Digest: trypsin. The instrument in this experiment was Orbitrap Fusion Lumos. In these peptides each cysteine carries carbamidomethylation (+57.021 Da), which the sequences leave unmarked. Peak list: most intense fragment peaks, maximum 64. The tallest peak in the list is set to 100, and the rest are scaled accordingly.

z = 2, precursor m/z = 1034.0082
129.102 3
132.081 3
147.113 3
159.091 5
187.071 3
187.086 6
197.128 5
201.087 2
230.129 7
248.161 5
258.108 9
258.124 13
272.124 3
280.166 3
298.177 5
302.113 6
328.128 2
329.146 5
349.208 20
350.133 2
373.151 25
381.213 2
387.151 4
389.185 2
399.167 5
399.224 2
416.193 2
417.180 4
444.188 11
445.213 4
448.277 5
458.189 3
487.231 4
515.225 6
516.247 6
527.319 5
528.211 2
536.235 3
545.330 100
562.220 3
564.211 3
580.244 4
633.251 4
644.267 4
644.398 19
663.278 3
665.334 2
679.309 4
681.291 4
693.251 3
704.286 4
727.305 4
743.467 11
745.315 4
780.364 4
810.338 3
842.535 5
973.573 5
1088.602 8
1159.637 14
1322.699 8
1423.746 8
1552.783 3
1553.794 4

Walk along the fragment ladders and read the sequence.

The precursor sits at m/z 1034.0082 with charge 2+, so the neutral mass is 2066.002 Da.

y series, read from the C-terminus, beginning at water plus a proton (19.018):
y1 147.113: +128.095 = K
y2 248.161: +101.048 = T
y3 349.208: +101.047 = T
y4 448.277: +99.069 = V
y5 545.330: +97.053 = P
y6 644.398: +99.068 = V
y7 743.467: +99.069 = V
y8 842.535: +99.068 = V
y9 973.573: +131.038 = M
y10 1088.602: +115.029 = D
y11 1159.637: +71.035 = A
y12 1322.699: +163.062 = Y
y13 1423.746: +101.047 = T
y14 1552.783: +129.037 = E
End of the y ladder to MH+: 514.23 = a stretch that the mass alone does not identify

From a start of one proton (1.007), the b ions read from the N-terminal end:
b2 258.124: +257.117 = a gap, perhaps A + W, or E + Q
b3 373.151: +115.027 = D
b4 444.188: +71.037 = A
b5 515.225: +71.037 = A
b6 644.267: +129.042 = E
b7 745.315: +101.048 = T

That gives [gap 257.117]DAAETYADMVVVPVTTK; these steps do not settle the rest.

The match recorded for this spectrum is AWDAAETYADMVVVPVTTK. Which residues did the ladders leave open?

257.117 = AW (calculated 257.116)
Peptide mass: 2066.003 Da (calculated).

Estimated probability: 0.99
Marked peaks: 147.113 -> y1+ +K; 248.161 -> y2+ +T; 349.208 -> y3+ +T; 448.277 -> y4+ +V; 545.330 -> y5+ +P; 644.398 -> y6+ +V; 743.467 -> y7+ +V; 842.535 -> y8+ +V; 973.573 -> y9+ +M; 1088.602 -> y10+ +D; 1159.637 -> y11+ +A; 1322.699 -> y12+ +Y; 1423.746 -> y13+ +T; 1552.783 -> y14+ +E; 258.124 -> b2+ +AW; 373.151 -> b3+ +D; 444.188 -> b4+ +A; 515.225 -> b5+ +A; 644.267 -> b6+ +E; 745.315 -> b7+ +T; 129.102 -> y1-H2O+; 527.319 -> y5-H2O+; 727.305 -> b7-H2O+; 230.129 -> a2+; 416.193 -> a4+; 487.231 -> a5+; 187.071 -> int DA; 197.128 -> int VP; 201.087 -> int AE; 258.108 -> int DAA; 272.124 -> int AAE; 280.166 -> int PVT-H2O; 298.177 -> int PVT; 302.113 -> int WD; 350.133 -> int YAD; 387.151 -> int DAAE; 399.224 -> int PVTT; 417.180 -> int ADMV; 445.213 -> int DMVV; 159.091 -> imm W; 1553.794 -> y14+ iso1